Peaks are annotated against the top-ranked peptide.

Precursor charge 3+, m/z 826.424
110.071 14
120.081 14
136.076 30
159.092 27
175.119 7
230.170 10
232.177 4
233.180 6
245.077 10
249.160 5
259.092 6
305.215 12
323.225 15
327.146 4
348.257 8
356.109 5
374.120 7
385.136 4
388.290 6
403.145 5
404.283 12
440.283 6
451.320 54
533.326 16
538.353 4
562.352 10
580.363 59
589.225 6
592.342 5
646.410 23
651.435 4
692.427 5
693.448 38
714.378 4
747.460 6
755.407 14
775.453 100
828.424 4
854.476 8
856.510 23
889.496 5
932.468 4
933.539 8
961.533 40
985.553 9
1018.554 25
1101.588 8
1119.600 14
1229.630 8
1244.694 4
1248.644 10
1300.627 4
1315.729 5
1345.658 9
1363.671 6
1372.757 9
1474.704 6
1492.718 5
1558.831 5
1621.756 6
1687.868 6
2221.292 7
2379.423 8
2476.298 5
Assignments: 136.076: imm(Y) | 159.092: imm(W) | 245.077: internal-ED | 259.092: internal-EE | 305.215: tag ion | 356.109: internal-EDE-H2O | 374.120: internal-EDE | 403.145: internal-GTED | 404.283: b1+ | 451.320: y1+ | 533.326: b2+ | 562.352: y2-H2O+ | 580.363: y2+ | 646.410: b3+ | 693.448: y3+ | 747.460: a4+ | 775.453: b4+ | 856.510: y4+ | 933.539: a5+ | 961.533: b5+ | 985.553: y5+ | 1018.554: b6+ | 1101.588: b7-H2O+ | 1119.600: b7+ | 1229.630: y7+ | 1248.644: b8+ | 1345.658: b9-H2O+ | 1363.671: b9+ | 1474.704: b10-H2O+ | 1492.718: b10+ | 1621.756: b11+
Possible sequences:
  [TMTpro]-VELEWGTEDEEYLEK[TMTpro], 99%
PTMs: a TMTpro tag on the N-terminus and a TMTpro tag on K15; Chemical formula: C99[13C]14H171N19[15N]4O38; Calculated mass: 2476.2506 Da; Share of listed intensity explained: 73%; Bond coverage: 14 of 14; Organism: Rattus norvegicus; Observed mass: 2476.250 Da

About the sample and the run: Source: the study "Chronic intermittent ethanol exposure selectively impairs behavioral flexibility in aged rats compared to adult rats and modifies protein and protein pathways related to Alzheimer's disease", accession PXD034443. Taxon: Rattus norvegicus. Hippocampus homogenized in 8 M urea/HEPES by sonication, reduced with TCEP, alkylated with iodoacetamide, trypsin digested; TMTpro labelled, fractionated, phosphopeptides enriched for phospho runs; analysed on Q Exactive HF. Sample details: material: hippocampus; time: aged (70 weeks old at start); tmt mix: ethanol gavage and water gavage rats; fraction: 13. Digestion was done with trypsin. Measurements were performed with Q Exactive HF as the instrument.